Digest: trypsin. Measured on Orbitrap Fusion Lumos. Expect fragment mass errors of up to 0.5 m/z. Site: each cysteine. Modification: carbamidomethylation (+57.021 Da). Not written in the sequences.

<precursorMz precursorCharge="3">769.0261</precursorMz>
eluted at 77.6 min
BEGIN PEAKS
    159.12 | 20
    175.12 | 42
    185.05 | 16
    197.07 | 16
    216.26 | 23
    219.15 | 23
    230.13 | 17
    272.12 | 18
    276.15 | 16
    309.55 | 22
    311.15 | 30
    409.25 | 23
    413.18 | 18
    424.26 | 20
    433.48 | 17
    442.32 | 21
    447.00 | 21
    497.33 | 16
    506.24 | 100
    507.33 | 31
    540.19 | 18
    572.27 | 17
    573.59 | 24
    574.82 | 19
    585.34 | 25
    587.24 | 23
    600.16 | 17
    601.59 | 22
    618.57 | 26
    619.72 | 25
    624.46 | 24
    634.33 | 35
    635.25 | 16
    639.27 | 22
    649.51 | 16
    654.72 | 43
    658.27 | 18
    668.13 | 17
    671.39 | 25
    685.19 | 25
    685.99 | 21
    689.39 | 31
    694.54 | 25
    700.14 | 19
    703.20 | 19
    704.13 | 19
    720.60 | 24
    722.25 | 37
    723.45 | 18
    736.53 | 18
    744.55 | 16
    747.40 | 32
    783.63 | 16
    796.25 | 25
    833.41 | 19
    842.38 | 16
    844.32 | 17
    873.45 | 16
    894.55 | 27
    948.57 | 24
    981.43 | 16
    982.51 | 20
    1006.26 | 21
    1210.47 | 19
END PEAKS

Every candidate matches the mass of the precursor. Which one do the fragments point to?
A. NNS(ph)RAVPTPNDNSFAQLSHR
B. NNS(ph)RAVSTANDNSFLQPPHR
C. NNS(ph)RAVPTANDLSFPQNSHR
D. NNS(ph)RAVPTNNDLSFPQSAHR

B, peptide NNS(ph)RAVSTANDNSFLQPPHR. The b and y ions that match come to 5 for A, 12 for B, 5 for C and 5 for D.

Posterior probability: 0.90
Alternatives: NNSRAVS(ph)TANDNSFLQPPHR (0.05)
Identified fragments (first sequence):
175.12 y1
409.25 y3
442.32 b9-H3PO4^2 or y11^3
506.24 y4
507.33 y4 13C
634.33 y5
635.25 y5 13C
689.39 y12-H2O^2
722.25 b6
723.45 b6 13C
736.53 precursor-H3PO4^3
747.40 y6
842.38 y15^2
894.55 y7
948.57 b18-H3PO4^2
981.43 b9 or y8
1210.47 b11